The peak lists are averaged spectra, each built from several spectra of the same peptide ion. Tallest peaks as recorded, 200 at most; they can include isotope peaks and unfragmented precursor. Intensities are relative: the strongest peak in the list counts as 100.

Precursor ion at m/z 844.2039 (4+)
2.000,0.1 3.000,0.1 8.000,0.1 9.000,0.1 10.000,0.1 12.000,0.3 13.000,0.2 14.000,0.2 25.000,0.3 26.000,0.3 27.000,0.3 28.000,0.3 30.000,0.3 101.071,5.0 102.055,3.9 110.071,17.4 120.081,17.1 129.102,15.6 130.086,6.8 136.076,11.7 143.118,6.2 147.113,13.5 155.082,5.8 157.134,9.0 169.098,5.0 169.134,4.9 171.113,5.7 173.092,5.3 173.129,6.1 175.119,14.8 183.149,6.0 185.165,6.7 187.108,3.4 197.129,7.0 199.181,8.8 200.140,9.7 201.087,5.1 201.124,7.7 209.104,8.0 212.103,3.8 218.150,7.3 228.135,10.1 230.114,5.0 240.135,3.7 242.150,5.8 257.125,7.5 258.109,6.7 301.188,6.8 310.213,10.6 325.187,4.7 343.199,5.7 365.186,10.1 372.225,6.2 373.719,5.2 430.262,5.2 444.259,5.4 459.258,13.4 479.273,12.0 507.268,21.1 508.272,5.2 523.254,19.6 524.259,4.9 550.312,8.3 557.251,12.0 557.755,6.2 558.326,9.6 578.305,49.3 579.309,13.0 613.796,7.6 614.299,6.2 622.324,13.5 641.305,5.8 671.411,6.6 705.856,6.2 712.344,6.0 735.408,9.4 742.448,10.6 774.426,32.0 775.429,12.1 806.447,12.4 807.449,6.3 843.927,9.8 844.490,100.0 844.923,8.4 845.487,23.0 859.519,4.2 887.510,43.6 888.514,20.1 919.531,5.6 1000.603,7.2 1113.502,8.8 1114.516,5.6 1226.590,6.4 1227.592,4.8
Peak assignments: imm E (102.055), imm H (110.071), imm F (120.081), y1-18 (129.102), y1-17 (130.086), y1 (147.113), PG internal (155.082), AP internal (169.098), PV-28 internal (169.134), VS internal (187.108), PV internal (197.129), y2-18 (200.140), y2-17 (201.124), HA internal (209.104), AGT-18 internal (212.103), y2 (218.150), NL internal (228.135), AGT internal (230.114), IAG internal (242.150), b3 (257.125), y3-64 (301.188), PVI internal (310.213), IAGT internal (343.199), y3 (365.186), y4-64 (372.225), b9^2 (444.259), y5-64 (459.258), a5 (479.273), b5 (507.268), b5 13C (508.272), y5 (523.254), y5 13C (524.259), a6 (550.312), y6-64 (558.326), b6 (578.305), b6 13C (579.309), y6 (622.324), PGTFTH internal (641.305), y7-64 (671.411), y7 (735.408), y8-64 (742.448), b8 (774.426), b8 13C (775.429), y8 (806.447), y8 13C (807.449), a9 (859.519), b9 (887.510), b9 13C (888.514), y9 (919.531), b10 (1000.603)
First choice: AANLHAPVIIAGTPGTFTHAGTENLLALVSAM[Oxidation]AK (90%)
PTMs: oxidation on M32
Monoisotopic mass: 3372.7864 Da
Matched intensity: 63%
Source protein: D-tagatose-1,6-bisphosphate aldolase subunit GatY (gatY, P0C8J6)
Residues: 38-71

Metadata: The analysed material came from Escherichia coli. Fragment ions were generated by HCD.